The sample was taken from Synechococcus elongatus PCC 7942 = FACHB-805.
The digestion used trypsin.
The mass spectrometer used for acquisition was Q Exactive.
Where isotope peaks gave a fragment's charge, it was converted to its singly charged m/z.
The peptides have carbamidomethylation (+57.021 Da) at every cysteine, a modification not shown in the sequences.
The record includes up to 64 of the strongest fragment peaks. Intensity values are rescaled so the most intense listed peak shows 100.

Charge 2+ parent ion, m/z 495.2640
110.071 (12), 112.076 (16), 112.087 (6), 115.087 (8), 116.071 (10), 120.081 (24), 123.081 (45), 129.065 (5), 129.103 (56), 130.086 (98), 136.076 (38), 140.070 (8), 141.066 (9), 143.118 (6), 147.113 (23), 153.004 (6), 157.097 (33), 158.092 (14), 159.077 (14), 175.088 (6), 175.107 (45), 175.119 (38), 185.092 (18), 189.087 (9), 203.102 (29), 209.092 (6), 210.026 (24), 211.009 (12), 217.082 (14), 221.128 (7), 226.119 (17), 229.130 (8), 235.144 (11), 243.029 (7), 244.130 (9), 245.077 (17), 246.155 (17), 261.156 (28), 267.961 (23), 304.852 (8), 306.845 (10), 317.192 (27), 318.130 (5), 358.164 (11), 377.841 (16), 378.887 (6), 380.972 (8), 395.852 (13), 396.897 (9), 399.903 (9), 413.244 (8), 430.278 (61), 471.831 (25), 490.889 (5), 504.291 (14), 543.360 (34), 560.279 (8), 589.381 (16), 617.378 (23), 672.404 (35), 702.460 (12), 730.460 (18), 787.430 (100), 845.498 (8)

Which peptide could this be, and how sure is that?
- TTDEILAAR: 90%

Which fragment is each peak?
- 787.43: y7+
- 430.28: y4+
- 175.11: a2+
- 175.12: y1+
- 672.40: y6+
- 543.36: y5+
- 203.10: b2+
- 317.19: y3+
- 185.09: b2-H2O+
- 246.16: y2+
- 158.09: y1-NH3+
- 229.13: y2-NH3+
- 112.09: imm(R-NH3)
- 318.13: b3+

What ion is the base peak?
Identity of m/z 787.430: y7+ - the last 7 residues (DEILAAR), charge 1+.

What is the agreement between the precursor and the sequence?
The theoretical value, m/z 495.2667, yields a relative error of -5.5 ppm.

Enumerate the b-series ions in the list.
b2 and b3.

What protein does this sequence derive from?
Coenzyme F420 hydrogenase (Synpcc7942_1359, Q31NI0), residues 132 to 140.